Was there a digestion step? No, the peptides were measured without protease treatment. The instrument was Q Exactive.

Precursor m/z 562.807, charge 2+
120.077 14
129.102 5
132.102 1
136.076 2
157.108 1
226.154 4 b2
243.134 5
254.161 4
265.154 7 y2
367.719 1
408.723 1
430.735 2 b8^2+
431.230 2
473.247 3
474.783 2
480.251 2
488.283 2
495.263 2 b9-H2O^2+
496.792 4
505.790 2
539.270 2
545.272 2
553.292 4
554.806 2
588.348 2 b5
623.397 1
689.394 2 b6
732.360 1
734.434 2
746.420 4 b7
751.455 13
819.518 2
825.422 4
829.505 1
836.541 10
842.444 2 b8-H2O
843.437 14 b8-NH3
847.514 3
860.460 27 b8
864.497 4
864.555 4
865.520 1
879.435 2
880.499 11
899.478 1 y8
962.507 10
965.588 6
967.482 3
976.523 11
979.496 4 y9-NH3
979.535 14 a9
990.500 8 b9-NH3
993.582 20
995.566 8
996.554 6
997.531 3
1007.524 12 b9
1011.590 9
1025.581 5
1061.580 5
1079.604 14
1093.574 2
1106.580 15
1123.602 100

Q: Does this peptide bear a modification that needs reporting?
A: Nope.

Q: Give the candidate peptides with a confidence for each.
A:
1. KPKSFTGNFV, firm, 99%
Looks chimeric with: LPRKGAQLEL (2+, m/z 562.84): y1 at 132.10 | b6 at 623.40 | b7 at 751.46 | b9 at 993.58 | y9 at 1011.59